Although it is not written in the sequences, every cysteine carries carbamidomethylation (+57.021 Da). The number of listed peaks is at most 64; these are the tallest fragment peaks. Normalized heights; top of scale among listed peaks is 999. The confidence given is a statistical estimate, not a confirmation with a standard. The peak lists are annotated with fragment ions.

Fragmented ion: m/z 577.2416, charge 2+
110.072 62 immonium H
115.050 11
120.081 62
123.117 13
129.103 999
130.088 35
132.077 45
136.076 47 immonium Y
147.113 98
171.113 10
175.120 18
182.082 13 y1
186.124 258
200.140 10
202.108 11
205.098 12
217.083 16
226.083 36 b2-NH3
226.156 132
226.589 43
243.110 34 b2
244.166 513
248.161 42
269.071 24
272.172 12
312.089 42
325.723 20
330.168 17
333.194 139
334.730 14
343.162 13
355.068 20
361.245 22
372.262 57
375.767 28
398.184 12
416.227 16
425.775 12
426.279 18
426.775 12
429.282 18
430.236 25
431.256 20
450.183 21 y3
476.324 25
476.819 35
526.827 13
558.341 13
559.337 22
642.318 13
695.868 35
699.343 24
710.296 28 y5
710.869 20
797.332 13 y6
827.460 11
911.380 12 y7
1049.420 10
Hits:
#1 NQNSPYHMY - 0.75
#2 anything else - 0.25

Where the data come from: The material is from Arabidopsis thaliana. Experimental condition: strain: Col-0; genotype: wild type; treatment: 15N metabolic labelling. Enzyme: trypsin. Spectra were recorded on Orbitrap Exploris 240 using HCD fragmentation.